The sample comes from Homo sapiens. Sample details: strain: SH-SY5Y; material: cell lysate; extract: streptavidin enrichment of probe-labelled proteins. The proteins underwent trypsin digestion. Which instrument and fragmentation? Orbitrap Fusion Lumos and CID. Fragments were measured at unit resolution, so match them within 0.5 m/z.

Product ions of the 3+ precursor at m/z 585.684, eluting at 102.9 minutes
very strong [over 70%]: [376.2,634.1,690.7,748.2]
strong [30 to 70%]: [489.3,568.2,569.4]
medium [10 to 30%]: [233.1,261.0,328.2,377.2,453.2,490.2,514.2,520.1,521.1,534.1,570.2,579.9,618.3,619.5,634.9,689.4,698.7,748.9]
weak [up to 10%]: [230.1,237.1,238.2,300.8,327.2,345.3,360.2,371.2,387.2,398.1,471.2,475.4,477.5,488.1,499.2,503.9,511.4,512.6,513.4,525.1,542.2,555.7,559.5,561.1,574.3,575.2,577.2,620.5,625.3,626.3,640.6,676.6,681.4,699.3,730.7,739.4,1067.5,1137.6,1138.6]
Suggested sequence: FLVQNIHTLAELK[TMT6plex] - secure
Calculated mass: 1754.0293 Da; Explained intensity: 67%
Matched peaks:
* 690.7 = b12^2
* 634.1 = b11^2 or y9^2
* 748.2 = y11^2
* 376.2 = y1
* 489.3 = y2
* 569.4 = b10^2
* 618.3 = y3
* 698.7 = y10^2
* 689.4 = y4
* 579.9 = p-H2O^3
* 534.1 = b9^2
* 377.2 = y1+i
* 261.0 = b2
* 233.1 = a2
* 490.2 = y2+i
* 619.5 = y3+i
* 471.2 = b4-NH3 or y2-H2O
* 739.4 = y11-NH3^2 or y11-H2O^2
* 574.3 = a5
* 345.3 = y4^2
* 681.4 = b12-H2O^2
* 488.1 = b4
* 1137.6 = b10
* 360.2 = b3